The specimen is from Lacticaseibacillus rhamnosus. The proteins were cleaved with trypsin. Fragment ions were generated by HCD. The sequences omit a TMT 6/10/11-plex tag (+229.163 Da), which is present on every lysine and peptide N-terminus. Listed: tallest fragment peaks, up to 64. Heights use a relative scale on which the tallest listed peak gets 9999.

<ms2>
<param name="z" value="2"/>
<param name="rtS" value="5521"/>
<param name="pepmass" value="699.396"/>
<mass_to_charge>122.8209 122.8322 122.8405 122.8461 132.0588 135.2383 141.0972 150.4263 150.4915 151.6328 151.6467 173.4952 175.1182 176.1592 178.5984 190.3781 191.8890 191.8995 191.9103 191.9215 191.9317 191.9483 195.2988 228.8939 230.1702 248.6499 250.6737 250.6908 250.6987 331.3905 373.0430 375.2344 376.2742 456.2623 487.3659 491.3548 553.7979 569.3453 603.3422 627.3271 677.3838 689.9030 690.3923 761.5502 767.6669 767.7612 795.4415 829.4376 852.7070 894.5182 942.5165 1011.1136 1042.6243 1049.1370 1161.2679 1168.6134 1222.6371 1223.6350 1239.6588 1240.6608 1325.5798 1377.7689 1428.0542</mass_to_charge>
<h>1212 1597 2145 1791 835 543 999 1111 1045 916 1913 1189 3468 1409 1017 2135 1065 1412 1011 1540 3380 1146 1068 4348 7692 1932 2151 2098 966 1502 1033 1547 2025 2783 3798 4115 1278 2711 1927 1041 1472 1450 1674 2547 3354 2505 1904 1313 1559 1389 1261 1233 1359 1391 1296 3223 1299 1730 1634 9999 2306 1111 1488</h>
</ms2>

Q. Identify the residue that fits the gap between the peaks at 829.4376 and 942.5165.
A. The separation is 113.0789, consistent with leucine or isoleucine (L/I) at residue mass 113.0841.

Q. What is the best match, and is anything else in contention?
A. PELPEVETVR
Estimated probability: 99%

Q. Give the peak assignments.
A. {"y1": 175.12, "whole tag": 230.17, "y3": 375.23, "b2": 456.26, "b3": 569.35, "y5": 603.34, "p-H2O^2": 690.39, "b5": 795.44, "y7": 829.44, "b6": 894.52, "y8": 942.52}

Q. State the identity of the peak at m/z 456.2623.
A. m/z 456.2623 represents b2, namely the first 2 residues (PE), charge 1+.

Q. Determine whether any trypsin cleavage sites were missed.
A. There are none.

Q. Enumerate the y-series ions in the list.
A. y1, y3, y5, y7 and y8.

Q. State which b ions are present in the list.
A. b2, b3, b5 and b6.